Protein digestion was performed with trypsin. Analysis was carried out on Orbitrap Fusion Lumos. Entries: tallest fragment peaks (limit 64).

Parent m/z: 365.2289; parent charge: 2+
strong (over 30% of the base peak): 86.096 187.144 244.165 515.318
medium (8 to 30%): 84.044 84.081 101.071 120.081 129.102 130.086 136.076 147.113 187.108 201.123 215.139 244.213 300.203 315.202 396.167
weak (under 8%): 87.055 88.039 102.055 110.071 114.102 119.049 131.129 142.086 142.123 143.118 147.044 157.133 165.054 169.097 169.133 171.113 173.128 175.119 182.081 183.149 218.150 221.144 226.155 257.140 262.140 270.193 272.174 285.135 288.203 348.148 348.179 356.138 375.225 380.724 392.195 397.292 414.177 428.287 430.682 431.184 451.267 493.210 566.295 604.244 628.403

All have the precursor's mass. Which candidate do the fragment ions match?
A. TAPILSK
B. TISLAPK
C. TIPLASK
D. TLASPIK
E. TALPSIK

Option: B; peptide: TISLAPK. Compare the matched b and y ions: 2 for A, 7 for B, 4 for C, 4 for D and 2 for E.

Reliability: secure
Fragment matches: {"84.081": "immonium K-NH3", "86.096": "immonium L/I", "129.102": "y1-H2O", "130.086": "y1-NH3", "147.113": "y1", "169.097": "int AP", "173.128": "int IS-CO", "187.144": "a2", "201.123": "int IS", "215.139": "b2", "226.155": "y2-H2O", "244.165": "y2", "315.202": "y3", "428.287": "y4", "515.318": "y5", "628.403": "y6"}